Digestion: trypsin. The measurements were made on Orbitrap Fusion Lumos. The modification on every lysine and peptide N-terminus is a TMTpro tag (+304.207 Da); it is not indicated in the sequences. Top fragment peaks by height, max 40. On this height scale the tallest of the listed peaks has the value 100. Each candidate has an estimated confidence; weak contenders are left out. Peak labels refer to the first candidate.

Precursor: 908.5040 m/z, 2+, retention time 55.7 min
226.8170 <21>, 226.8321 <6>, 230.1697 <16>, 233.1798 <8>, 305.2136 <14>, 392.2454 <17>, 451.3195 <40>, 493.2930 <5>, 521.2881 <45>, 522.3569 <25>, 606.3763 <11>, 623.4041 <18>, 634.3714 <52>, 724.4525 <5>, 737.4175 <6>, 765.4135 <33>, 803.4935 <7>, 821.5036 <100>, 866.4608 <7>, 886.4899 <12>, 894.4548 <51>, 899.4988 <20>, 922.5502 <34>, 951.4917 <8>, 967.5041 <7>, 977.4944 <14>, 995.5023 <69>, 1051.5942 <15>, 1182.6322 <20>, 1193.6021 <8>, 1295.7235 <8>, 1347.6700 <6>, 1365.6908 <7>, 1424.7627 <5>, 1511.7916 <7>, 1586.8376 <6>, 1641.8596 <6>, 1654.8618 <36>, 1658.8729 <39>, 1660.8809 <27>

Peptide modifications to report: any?
No, none to report.

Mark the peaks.
m/z 451.3195: y1
m/z 522.3569: y2
m/z 623.4041: y3
m/z 724.4525: y4
m/z 821.5036: y5
m/z 922.5502: y6
m/z 1051.5942: y7
m/z 1182.6322: y8
m/z 1295.7235: y9
m/z 1424.7627: y10
m/z 392.2454: b1
m/z 521.2881: b2
m/z 634.3714: b3
m/z 765.4135: b4
m/z 894.4548: b5
m/z 995.5023: b6
m/z 1193.6021: b8
m/z 1365.6908: b10
m/z 803.4935: y5-H2O
m/z 977.4944: b6-H2O
m/z 1347.6700: b10-H2O
m/z 493.2930: a2
m/z 606.3763: a3
m/z 737.4175: a4
m/z 866.4608: a5
m/z 967.5041: a6
m/z 899.4988: parent-H2O++
m/z 305.2136: cleaved tag

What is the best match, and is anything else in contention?
SEIMETPTTAK
P(correct): 99%